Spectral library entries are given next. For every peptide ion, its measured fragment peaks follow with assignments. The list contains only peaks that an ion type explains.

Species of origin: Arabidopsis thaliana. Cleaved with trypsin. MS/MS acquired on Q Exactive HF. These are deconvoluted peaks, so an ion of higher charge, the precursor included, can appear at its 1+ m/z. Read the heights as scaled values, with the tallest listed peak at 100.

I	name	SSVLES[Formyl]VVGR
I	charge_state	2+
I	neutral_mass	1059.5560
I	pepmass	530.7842
# mass,relative abundance,label
86.097,61,imm. L/I
102.055,5,imm. E
147.076,15,a2
157.060,5,b2-H2O
175.071,26,b2
175.118,7,y1
185.165,20,internal-VL-CO
187.107,6,internal-SV
213.160,13,internal-VL
215.139,8,internal-LE-CO
232.140,12,y2
243.133,7,internal-LE
256.129,80,b3-H2O
274.139,38,b3
331.208,9,y3
387.220,6,b4
394.217,4,y7 2+
430.275,6,y4
545.302,46,y5
656.334,5,y6-H2O
674.347,97,y6
787.430,100,y7
886.496,17,y8
Confidence: 0.90

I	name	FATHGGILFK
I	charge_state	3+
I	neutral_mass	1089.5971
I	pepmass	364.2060
# mass,relative abundance,label
84.081,9,imm. K-NH3
86.097,22,imm. L/I
110.072,9,imm. H
120.081,100,imm. F
129.102,12,y1-H2O
130.086,8,y1-NH3
147.113,14,y1
191.117,5,a2
195.088,2,internal-HG
228.134,2,internal-GGI
239.114,4,internal-TH
292.141,2,internal-ATH-H2O
294.181,10,y2
310.152,2,internal-ATH
407.266,2,y3
634.392,10,y6
684.350,2,b7
771.448,36,y7
872.500,10,y8
943.536,16,y9
Confidence: 0.99

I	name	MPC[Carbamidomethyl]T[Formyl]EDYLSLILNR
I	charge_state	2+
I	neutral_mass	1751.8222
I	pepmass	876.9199
# mass,relative abundance,label
133.043,8,imm. C(cam)
175.119,10,y1
201.105,10,a2
229.100,6,b2
230.096,6,internal-PC[Carbamidomethyl]-CO
258.090,16,internal-PC[Carbamidomethyl]
289.162,10,y2
387.132,4,internal-PC[Carbamidomethyl]T[Formyl]
389.131,16,b3
402.246,22,y3
515.330,16,y4
516.176,7,internal-PC[Carbamidomethyl]T[Formyl]E
518.174,5,b4
628.415,10,y5
631.203,12,internal-PC[Carbamidomethyl]T[Formyl]ED
715.446,37,y6
762.240,6,b6
828.531,28,y7
991.599,26,y8
1106.622,16,y9
1235.662,15,y10
1346.694,18,y11-H2O
1364.704,20,y11
1524.735,41,y12
1603.791,5,y13-H2O
1621.788,100,y13
1752.830,65,prec
Confidence: 0.90